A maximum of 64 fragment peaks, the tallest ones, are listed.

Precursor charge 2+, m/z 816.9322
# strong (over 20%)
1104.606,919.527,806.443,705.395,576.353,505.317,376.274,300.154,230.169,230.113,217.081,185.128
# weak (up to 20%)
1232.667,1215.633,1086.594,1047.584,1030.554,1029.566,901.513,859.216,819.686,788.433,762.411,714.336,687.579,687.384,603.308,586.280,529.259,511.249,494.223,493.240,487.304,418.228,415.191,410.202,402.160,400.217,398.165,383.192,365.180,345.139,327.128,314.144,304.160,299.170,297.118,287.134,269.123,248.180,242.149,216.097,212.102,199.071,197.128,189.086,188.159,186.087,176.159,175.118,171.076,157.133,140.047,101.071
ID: LADTQGQLTEAEK[TMT6plex] [99%]
Theoretical neutral mass: 1631.8569 Da
Intensity explained: 87%
Cleavages seen: 11 of 12
Protein: Tropomyosin (NEMVEDRAFT_v1g237239, Q6S5G5)
Species: Nematostella vectensis
Observed mass: 1631.850 Da
Ions assigned: 806.443 (y5), 376.274 (y1), 919.527 (y6), 1104.606 (y8), 576.353 (y3), 705.395 (y4), 230.169 (cleaved tag), 505.317 (y2), 185.128 (b2), 300.154 (b3), 230.113 (int. TQ), 217.081 (int. DT), 157.133 (a2), 186.087 (int. QG), 687.384 (y4-H2O), 101.071 (imm Q), 1047.584 (y7), 327.128 (int. DTQ-H2O), 1030.554 (y7-NH3), 383.192 (b4-H2O), 189.086 (int. DT-CO), 1232.667 (y9), 314.144 (int. QGQ), 1215.633 (y9-NH3), 400.217 (int. GQLT), 529.259 (b5), 212.102 (int. TQ-H2O), 287.134 (int. TQG), 199.071 (int. DT-H2O), 901.513 (y6-H2O), 345.139 (int. DTQ), 402.160 (int. DTQG), 299.170 (int. GQL), 511.249 (b5-H2O), 1086.594 (y8-H2O), 242.149 (int. QL), 788.433 (y5-H2O), 269.123 (int. TQG-H2O), 415.191 (int. TQGQ), 586.280 (b6), 487.304 (y2-H2O), 1029.566 (y7-H2O), 714.336 (b7)

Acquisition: The sample was taken from Nematostella vectensis. The digesting enzyme was trypsin. Analysis was carried out on Q Exactive.